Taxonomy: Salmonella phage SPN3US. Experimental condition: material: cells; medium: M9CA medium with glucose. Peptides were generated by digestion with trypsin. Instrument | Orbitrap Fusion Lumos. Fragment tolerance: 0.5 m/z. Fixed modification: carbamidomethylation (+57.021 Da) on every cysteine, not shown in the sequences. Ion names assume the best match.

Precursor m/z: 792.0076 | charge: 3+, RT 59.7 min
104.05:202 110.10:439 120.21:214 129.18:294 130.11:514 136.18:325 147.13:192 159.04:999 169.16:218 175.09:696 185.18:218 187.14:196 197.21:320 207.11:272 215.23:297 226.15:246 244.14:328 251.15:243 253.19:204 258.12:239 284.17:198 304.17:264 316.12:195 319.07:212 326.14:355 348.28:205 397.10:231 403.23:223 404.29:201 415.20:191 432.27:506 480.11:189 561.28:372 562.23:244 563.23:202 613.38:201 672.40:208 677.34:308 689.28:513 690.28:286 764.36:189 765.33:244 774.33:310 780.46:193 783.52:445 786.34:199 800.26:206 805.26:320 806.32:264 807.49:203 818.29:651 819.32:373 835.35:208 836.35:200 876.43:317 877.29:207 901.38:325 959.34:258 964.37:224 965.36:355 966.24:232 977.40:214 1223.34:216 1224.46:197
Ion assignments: 104.05 M immonium, 110.10 H immonium, 159.04 W immonium, 169.16 a2, 175.09 y1, 197.21 b2, 304.17 y2, 326.14 b3, 403.23 b8++, 415.20 y3-NH3, 432.27 y3, 561.28 y4, 677.34 b6, 689.28 y5, 690.28 y5 isotope, 786.34 precursor-H2O+++, 800.26 y6-H2O, 805.26 b8, 818.29 y6, 819.32 y6 isotope, 876.43 b9, 877.29 b9 isotope, 965.36 y7, 966.24 y7 isotope, 977.40 b10
Suggested sequence: (+26)-IGEVHDGAATMDWM(ox)EQEQER [75%]; (+26)-IGEVHDGAATM(ox)DWMEQEQER [5%]
Positional isomers that this scan does not fully resolve.